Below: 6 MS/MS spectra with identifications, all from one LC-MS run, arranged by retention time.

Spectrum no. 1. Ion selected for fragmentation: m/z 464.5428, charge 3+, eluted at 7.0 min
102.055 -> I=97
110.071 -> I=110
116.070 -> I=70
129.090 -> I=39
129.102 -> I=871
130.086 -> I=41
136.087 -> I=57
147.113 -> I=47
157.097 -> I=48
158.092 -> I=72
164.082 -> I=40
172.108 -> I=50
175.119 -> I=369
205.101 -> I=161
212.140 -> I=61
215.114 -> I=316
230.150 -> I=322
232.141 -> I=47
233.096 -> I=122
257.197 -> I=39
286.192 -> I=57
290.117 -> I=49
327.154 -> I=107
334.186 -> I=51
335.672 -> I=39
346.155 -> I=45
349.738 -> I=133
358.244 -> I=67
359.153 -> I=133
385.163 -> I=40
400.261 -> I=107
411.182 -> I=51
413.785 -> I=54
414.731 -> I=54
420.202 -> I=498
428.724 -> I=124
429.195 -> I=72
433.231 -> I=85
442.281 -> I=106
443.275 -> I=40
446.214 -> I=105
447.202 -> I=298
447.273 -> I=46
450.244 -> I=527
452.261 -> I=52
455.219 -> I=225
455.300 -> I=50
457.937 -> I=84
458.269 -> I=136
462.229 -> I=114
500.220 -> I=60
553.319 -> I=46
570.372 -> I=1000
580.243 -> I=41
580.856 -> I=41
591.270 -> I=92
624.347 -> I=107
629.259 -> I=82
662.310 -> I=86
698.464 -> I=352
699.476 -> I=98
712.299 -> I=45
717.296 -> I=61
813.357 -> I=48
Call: RNDNETAEGTER
Chance of being right: 90%
Interpreted peaks: 102.06 [imm E] | 158.09 [y1-NH3] | 175.12 [y1] | 462.23 [y4] | 500.22 [b4] | 591.27 [y5] | 629.26 [b5] | 662.31 [y6] | 712.30 [b6-H2O]

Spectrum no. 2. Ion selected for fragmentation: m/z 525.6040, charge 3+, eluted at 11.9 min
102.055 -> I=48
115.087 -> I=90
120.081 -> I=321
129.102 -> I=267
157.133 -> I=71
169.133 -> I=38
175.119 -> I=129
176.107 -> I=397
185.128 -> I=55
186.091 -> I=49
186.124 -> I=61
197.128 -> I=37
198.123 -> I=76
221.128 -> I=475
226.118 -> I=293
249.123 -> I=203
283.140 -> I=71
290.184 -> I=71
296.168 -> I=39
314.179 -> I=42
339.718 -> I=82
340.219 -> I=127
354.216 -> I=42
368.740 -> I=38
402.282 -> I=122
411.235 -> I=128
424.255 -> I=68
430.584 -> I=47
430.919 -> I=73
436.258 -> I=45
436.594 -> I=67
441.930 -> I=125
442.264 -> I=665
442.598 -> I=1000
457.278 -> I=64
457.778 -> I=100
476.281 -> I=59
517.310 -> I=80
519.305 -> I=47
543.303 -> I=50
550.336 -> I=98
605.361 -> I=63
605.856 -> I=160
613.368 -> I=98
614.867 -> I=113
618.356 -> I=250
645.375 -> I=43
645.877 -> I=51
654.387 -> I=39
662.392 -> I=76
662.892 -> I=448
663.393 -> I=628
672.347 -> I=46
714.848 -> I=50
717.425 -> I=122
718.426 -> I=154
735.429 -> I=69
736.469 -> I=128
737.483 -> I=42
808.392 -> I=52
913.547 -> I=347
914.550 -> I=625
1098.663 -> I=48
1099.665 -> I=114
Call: ARMLAEEEERVNK
Chance of being right: 90%
Interpreted peaks: 102.06 [imm E] | 129.10 [y1-H2O] | 314.18 [y5-H2O 2+] | 543.30 [b5] | 645.38 [y5] | 672.35 [b6] | 714.85 [b12 2+]
Looks chimeric with: FTPQGKPVVTDVKR, 3+, precursor 524.64. Ions: 175.12 [y1] | 249.12 [b2] | 402.28 [y3] | 517.31 [y4] | 618.36 [y5] | 717.43 [y6] | 913.55 [y8] | 1098.66 [y10]

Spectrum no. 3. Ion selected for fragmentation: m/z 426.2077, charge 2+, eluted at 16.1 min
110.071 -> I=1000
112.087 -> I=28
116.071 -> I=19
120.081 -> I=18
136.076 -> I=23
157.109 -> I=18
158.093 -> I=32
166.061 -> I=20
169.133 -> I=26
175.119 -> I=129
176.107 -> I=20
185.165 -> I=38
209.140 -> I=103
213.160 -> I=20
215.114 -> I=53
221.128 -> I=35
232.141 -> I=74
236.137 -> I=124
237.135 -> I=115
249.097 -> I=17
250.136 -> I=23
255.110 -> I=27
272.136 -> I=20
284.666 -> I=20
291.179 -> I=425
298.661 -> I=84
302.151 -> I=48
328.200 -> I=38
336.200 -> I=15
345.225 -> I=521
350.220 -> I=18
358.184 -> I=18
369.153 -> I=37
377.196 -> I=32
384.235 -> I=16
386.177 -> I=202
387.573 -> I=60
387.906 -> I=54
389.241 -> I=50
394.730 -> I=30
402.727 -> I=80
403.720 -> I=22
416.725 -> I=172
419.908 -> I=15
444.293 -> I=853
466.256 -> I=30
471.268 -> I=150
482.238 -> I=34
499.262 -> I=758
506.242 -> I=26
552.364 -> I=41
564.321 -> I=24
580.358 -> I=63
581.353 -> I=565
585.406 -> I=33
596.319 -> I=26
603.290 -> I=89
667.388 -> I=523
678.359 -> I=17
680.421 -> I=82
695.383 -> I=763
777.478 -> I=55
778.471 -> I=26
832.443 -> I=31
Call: FTPEAMR
Chance of being right: 90%
Interpreted peaks: 112.09 [imm R-NH3] | 120.08 [imm F] | 157.11 [y1-H2O] | 158.09 [y1-NH3] | 175.12 [y1] | 221.13 [a2] | 302.15 [y5 2+] | 377.20 [y3] | 506.24 [y4] | 603.29 [y5]
Looks chimeric with: DRNIPVHVIGR, 3+, precursor 425.91. Ions: 232.14 [y2] | 272.14 [b2] | 345.23 [y3] | 386.18 [b3] | 444.29 [y4] | 499.26 [b4] | 581.35 [y5] | 680.42 [y6] | 695.38 [b6] | 777.48 [y7] | 832.44 [b7]

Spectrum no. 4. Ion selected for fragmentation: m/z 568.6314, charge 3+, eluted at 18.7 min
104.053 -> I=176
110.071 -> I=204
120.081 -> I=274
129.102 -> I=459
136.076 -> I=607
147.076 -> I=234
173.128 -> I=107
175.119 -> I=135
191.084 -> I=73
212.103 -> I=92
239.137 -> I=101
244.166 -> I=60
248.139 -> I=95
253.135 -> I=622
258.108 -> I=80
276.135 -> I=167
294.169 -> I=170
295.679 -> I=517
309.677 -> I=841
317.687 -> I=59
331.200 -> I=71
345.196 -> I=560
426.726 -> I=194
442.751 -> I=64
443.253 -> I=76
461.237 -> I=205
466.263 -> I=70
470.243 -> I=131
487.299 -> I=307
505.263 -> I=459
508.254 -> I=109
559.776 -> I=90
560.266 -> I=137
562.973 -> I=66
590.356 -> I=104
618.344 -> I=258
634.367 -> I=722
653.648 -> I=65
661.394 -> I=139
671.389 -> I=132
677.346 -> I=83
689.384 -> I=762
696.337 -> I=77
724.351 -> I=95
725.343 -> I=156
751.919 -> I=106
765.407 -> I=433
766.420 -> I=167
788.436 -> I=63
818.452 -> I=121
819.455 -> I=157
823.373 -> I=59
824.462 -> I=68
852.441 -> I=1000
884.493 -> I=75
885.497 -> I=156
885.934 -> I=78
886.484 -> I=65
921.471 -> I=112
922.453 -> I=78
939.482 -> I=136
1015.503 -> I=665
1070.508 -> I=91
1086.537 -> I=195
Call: RHPNIAYSMFSRPK
Chance of being right: 99%
Interpreted peaks: 104.05 [imm M] | 110.07 [imm H] | 120.08 [imm F] | 129.10 [y1-H2O] | 136.08 [imm Y] | 212.10 [internal PN] | 244.17 [y2] | 253.14 [b4 2+] | 294.17 [b2] | 309.68 [b5 2+] | 317.69 [y5 2+] | 345.20 [b6 2+] | 426.73 [b7 2+] | 461.24 [b8-H2O 2+] | 470.24 [b8 2+] | 487.30 [y4] | 505.26 [b4] | 508.25 [y8 2+] | 590.36 [a5] | 618.34 [b5] | 634.37 [y5] | 689.38 [b6] | 765.41 [y6] | 852.44 [b7] | 921.47 [b8-H2O] | 922.45 [b8-NH3] | 939.48 [b8] | 1015.50 [y8] | 1086.54 [y9]

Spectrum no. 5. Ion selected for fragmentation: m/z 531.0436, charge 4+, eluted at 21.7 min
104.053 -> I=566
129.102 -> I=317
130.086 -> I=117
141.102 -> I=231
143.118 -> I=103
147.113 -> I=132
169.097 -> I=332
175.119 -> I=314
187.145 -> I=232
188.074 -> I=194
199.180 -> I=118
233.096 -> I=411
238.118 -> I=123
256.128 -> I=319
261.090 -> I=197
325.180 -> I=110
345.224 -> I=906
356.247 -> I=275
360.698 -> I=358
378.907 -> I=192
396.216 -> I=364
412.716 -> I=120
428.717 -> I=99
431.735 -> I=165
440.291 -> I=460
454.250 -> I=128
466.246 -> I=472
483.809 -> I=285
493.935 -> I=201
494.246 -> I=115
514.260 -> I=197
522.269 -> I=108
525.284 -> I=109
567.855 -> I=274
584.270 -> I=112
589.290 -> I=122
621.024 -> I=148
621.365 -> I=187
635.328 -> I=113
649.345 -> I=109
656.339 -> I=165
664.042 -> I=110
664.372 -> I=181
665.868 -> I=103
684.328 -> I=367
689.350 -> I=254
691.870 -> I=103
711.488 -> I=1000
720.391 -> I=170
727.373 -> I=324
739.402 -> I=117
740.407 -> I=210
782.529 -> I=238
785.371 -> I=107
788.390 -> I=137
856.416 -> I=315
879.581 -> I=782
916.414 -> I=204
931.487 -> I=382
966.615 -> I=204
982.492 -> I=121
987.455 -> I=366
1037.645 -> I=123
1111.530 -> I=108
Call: MEGIRAEEAPASPAPVRLVK
Chance of being right: 99%
Interpreted peaks: 104.05 [imm M] | 129.10 [y1-H2O] | 130.09 [y1-NH3] | 147.11 [y1] | 233.10 [a2] | 238.12 [internal PAS-H2O] | 256.13 [internal PAS] | 261.09 [b2] | 356.25 [y6 2+] | 378.91 [y11 3+] | 440.29 [y8 2+] | 483.81 [y9 2+] | 567.86 [y11 2+] | 621.02 [y18 3+] | 664.04 [y19 3+] | 664.37 [y19 3+ M+1] | 711.49 [y6] | 782.53 [y7] | 879.58 [y8] | 916.41 [b8] | 966.62 [y9] | 987.46 [b9] | 1037.65 [y10]

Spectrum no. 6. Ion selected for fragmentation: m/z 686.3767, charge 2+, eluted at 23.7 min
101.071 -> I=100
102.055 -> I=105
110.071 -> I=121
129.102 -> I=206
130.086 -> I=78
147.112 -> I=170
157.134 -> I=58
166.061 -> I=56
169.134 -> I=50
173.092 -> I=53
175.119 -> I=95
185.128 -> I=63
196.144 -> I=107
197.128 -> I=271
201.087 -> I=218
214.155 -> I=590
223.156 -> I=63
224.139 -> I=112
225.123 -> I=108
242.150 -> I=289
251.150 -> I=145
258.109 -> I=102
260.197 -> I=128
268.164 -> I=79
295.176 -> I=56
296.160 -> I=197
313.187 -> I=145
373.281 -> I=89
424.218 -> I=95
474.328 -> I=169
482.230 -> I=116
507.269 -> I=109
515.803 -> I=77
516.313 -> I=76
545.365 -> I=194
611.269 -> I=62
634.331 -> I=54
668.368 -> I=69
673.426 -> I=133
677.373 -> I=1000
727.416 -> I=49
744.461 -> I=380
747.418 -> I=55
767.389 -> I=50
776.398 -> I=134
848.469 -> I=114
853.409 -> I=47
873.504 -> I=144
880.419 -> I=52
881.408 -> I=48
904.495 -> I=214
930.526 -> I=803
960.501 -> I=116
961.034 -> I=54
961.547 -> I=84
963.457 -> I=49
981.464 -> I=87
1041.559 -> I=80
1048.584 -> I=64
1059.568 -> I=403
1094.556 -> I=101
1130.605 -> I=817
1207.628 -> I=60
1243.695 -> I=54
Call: QLAEGEAQATLLK
Chance of being right: 99%
Interpreted peaks: 101.07 [a1] | 102.06 [imm E] | 129.10 [y1-H2O] | 130.09 [y1-NH3] | 147.11 [y1] | 157.13 [internal LA-CO] | 173.09 [internal AT] | 185.13 [internal LA] | 201.09 [internal AE] | 214.16 [a2] | 224.14 [b2-H2O] | 225.12 [b2-NH3] | 242.15 [b2] | 258.11 [internal AEG] | 260.20 [y2] | 295.18 [b3-H2O] | 296.16 [b3-NH3] | 313.19 [b3] | 373.28 [y3] | 424.22 [b4-H2O] | 474.33 [y4] | 482.23 [b5-NH3] | 545.37 [y5] | 611.27 [b6-NH3] | 673.43 [y6] | 677.37 [precursor-H2O 2+] | 744.46 [y7] | 873.50 [y8] | 880.42 [b9-H2O] | 881.41 [b9-NH3] | 930.53 [y9] | 981.46 [b10-H2O] | 1041.56 [y10-H2O] | 1059.57 [y10] | 1094.56 [b11-H2O] | 1130.61 [y11] | 1207.63 [b12-H2O] | 1243.70 [y12]
Looks chimeric with: IHAGQPYNESLTLEKMAR, 3+, precursor 686.68. Ions: 175.12 [y1] | 251.15 [b2] | 507.27 [b5] | 634.33 [y5] | 747.42 [y6] | 767.39 [b7] | 848.47 [y7] | 961.55 [y8] | 1048.58 [y9]

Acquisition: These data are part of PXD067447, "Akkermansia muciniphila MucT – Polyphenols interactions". Biological source: Akkermansia muciniphila ATCC BAA-835. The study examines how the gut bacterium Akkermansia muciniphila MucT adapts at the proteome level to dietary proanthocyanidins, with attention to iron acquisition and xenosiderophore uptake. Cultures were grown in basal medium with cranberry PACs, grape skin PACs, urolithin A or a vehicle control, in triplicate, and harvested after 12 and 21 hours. Sample details: strain: MucT (ATCC BAA-835); material: cells; medium: basal medium; treatment: vehicle control; time: 12 h. Digestion was done with trypsin. Note that the data were acquired on Orbitrap Exploris 480 with HCD fragmentation.